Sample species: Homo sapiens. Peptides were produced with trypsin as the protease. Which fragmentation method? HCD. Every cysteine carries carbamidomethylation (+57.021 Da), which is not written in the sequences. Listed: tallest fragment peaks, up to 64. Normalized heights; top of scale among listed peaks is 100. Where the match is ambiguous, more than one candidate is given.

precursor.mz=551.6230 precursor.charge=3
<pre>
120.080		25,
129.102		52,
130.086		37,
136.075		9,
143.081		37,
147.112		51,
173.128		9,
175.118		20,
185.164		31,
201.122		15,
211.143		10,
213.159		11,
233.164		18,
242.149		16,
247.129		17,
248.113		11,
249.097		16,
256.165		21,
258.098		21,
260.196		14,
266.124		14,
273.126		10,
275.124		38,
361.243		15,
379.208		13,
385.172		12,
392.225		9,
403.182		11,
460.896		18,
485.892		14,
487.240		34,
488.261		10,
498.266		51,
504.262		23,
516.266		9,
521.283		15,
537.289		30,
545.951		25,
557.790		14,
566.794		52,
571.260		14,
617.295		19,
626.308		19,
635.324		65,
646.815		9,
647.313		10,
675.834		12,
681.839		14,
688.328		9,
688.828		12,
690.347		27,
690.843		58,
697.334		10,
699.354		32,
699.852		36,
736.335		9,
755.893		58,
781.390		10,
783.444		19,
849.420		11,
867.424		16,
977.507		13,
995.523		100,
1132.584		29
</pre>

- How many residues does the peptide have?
  Length: 13 residues.

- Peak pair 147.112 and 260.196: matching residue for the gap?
  The interval measures 113.084 and matches leucine or isoleucine (L/I), residue mass 113.084.

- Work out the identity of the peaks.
  147.112 (y1), 260.196 (y2), 361.243 (y3), 783.444 (y6), 392.225 (y6++), 995.523 (y8), 498.266 (y8++), 1132.584 (y9), 566.794 (y9++), 635.324 (y10++), 699.354 (y11++), 755.893 (y12++), 504.262 (y12+++), 143.081 (b1), 256.165 (b2), 521.283 (b4), 646.815 (b10++), 697.334 (b11++), 129.102 (y1-H2O), 130.086 (y1-NH3), 977.507 (y8-H2O), 557.790 (y9-H2O++), 690.347 (y11-H2O++), 690.843 (y11-NH3++), 688.328 (b11-H2O++), 688.828 (b11-NH3++), 545.951 (p-NH3+++), 242.149 (int IQ), 247.129 (int HH-CO), 266.124 (int QH), 275.124 (int HH), 379.208 (int IQH), 403.182 (int QHH), 516.266 (int IQHH), 736.335 (int PDRHET), 647.313 (b10++ isotope), 699.852 (y11++ isotope)

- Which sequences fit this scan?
  (carb)-VIQHHPDRHETLK
Confidence in the match: secure, 99%